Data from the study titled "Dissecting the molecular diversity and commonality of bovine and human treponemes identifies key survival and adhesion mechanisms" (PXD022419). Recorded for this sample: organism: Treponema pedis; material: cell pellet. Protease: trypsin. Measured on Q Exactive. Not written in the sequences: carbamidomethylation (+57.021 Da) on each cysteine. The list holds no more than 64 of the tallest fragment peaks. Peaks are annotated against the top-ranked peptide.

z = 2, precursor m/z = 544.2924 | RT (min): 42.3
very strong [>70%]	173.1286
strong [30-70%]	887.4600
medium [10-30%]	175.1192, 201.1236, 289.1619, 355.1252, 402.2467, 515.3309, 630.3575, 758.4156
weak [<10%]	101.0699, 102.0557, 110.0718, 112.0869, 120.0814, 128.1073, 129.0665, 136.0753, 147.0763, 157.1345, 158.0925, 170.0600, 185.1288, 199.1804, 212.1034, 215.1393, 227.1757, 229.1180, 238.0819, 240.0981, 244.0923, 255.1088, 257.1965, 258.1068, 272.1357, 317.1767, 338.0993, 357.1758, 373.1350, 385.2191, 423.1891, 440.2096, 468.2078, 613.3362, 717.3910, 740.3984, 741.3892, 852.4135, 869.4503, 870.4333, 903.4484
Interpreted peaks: y1+ 175.1192, y2+ 289.1619, y3+ 402.2467, y4+ 515.3309, y5+ 630.3575, y6+ 758.4156, y7+ 887.4600, b2+ 201.1236, y1-NH3+ 158.0925, y2-NH3+ 272.1357, y3-NH3+ 385.2191, y5-NH3+ 613.3362, y6-NH3+ 741.3892, y7-H2O+ 869.4503, y7-NH3+ 870.4333, b4-H2O+ 440.2096, a2+ 173.1286, internal-LL-CO 199.1804, internal-LL 227.1757, internal-DL 229.1180, internal-EQ-H2O 240.0981, internal-QD 244.0923, internal-EQ 258.1068, internal-EQD-H2O 355.1252, internal-QDL 357.1758, internal-EQD 373.1350, immonium Q 101.0699, immonium E 102.0557, immonium R-NH3 112.0869
Assignment: SLEQDLLNR, probability 99%
Calculated monoisotopic mass: 1086.5669 Da
Precursor error: +3.0 ppm
Bond coverage: 7 of 8
From protein: Transport-associated protein (TPE_2365, S6A925)
Measured neutral mass: 1086.570 Da